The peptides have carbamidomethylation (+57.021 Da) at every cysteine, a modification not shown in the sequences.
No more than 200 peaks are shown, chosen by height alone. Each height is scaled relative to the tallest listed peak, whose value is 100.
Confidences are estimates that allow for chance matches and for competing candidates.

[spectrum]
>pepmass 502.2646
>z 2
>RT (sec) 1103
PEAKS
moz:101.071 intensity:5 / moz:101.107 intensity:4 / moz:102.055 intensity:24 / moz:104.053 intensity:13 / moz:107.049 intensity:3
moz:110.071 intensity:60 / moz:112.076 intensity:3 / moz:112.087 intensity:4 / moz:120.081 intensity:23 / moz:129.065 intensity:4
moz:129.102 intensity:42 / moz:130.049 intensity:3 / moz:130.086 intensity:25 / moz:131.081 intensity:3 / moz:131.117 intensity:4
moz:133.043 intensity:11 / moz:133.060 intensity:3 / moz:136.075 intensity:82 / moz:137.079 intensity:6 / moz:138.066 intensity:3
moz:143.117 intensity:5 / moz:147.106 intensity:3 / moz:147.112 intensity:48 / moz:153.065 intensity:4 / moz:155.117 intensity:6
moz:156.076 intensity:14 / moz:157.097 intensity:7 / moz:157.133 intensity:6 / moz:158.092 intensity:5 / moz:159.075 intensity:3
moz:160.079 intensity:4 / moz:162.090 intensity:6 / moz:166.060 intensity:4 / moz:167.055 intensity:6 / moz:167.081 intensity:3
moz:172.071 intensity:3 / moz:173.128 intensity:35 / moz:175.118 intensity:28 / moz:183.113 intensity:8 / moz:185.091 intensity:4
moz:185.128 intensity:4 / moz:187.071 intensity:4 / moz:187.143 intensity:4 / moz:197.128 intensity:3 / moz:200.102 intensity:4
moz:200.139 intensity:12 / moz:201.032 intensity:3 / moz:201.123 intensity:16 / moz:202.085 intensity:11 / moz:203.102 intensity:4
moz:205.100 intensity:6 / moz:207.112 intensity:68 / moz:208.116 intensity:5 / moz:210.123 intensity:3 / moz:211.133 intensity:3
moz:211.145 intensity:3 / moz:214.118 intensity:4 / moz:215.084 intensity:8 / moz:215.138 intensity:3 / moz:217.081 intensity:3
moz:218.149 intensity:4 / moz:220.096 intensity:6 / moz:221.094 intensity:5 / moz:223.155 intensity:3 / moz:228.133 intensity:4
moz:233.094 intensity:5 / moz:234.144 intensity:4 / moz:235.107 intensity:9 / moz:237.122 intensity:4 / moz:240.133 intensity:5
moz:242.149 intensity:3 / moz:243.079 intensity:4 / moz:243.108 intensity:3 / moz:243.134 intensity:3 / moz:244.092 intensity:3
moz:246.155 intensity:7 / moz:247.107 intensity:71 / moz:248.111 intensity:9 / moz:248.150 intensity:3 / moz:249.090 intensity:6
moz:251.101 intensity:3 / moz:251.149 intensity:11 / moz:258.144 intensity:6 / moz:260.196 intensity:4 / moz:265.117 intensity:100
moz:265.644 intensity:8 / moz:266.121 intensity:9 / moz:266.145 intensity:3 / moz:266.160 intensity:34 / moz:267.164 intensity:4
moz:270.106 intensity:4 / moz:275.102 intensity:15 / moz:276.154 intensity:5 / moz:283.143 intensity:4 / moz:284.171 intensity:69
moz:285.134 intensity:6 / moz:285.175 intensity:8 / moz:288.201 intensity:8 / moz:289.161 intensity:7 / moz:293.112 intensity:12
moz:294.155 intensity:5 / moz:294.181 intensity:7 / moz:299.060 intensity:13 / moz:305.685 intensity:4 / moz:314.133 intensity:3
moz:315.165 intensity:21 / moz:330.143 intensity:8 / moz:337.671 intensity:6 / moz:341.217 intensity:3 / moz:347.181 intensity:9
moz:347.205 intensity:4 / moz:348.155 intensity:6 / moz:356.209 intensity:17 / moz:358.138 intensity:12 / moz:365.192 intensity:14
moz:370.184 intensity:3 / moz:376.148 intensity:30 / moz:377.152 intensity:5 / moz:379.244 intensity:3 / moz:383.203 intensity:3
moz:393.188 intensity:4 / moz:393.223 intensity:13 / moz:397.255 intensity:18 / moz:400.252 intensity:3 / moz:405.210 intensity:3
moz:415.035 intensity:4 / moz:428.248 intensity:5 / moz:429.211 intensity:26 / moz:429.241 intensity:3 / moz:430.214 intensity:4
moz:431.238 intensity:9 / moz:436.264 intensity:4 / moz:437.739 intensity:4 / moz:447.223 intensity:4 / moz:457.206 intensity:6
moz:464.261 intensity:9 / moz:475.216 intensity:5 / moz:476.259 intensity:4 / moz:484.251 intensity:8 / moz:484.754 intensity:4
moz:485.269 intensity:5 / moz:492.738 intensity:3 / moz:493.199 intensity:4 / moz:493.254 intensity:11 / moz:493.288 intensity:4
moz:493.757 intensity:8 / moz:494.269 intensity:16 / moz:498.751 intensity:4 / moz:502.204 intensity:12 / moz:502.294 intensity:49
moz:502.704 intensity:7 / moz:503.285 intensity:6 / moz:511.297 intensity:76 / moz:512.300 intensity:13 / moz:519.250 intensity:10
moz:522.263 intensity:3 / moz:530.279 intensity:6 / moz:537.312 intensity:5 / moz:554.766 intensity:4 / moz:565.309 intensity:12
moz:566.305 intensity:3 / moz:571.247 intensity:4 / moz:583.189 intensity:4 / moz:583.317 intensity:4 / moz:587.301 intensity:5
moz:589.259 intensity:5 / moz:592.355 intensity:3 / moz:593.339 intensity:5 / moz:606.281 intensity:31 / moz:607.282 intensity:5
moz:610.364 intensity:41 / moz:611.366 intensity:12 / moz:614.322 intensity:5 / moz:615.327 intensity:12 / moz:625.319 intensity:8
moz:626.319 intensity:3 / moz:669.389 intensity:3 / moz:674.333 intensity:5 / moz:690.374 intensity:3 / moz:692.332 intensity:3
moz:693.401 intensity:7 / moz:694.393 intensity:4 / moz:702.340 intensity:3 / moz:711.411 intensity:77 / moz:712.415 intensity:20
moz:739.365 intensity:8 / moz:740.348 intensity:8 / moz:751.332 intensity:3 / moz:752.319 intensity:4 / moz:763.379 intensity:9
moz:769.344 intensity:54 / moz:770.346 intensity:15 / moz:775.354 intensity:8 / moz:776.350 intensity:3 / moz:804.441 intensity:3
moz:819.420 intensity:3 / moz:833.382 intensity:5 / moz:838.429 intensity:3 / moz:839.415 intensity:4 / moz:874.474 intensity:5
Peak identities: y1 at 147.112 | y2 at 284.171 | y3 at 397.255 | y4 at 511.297 | y5 at 610.364 | y5²⁺ at 305.685 | y6 at 711.411 | y6²⁺ at 356.209 | y7 at 874.474 | y7²⁺ at 437.739 | b2 at 293.112 | b7²⁺ at 429.211 | y1-H2O at 129.102 | y1-NH3 at 130.086 | y2-H2O at 266.160 | y3-H2O at 379.244 | y4-H2O at 493.288 | y4-NH3 at 494.269 | y5-NH3 at 593.339 | y6-H2O at 693.401 | y6-H2O²⁺ at 347.205 | b2-H2O at 275.102 | b3-H2O at 376.148 | b4-H2O at 475.216 | b5-H2O at 589.259 | b6-H2O at 702.340 | a1 at 102.055 | a2 at 265.117 | p-H2O²⁺ at 493.254 | int. TV-CO at 173.128 | int. TV-H2O at 183.113 | int. NI-CO at 200.139 | int. TV at 201.123 | int. VN at 214.118 | int. IH-CO at 223.155 | int. NI at 228.133 | int. IH at 251.149 | int. TVN at 315.165 | int. NIH at 365.192 | int. TVNI at 428.248 | int. VNIH at 464.261 | immonium K at 101.107 | immonium H at 110.071 | immonium Y at 136.075 | immonium Y 13C at 137.079 | a2 13C at 266.121 | y2-H2O 13C at 267.164 | y2 13C at 285.175 | b3-H2O 13C at 377.152 | p-H2O²⁺ 13C at 493.757 | y4 13C at 512.300 | y5 13C at 611.366 | y6 13C at 712.415
Suggested sequence: EYTVNIHK
Estimated confidence: 99%
Formula: C45H70N12O14; Calculated monoisotopic mass: 1002.5134 Da; Precursor error: +1.2 ppm; Intensity explained: 51%; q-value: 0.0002; Protein: Large ribosomal subunit protein eL31 (LOC116308784, A0A6P8J5Y1); Residues: 21-28; Order taken from the database: none

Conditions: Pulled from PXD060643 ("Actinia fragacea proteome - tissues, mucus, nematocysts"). The sample was taken from Actinia fragacea. The sample: material: nematocysts; extract: SDT buffer protein extract, trypsin digest. Protease used: trypsin. Acquired on Q Exactive HF.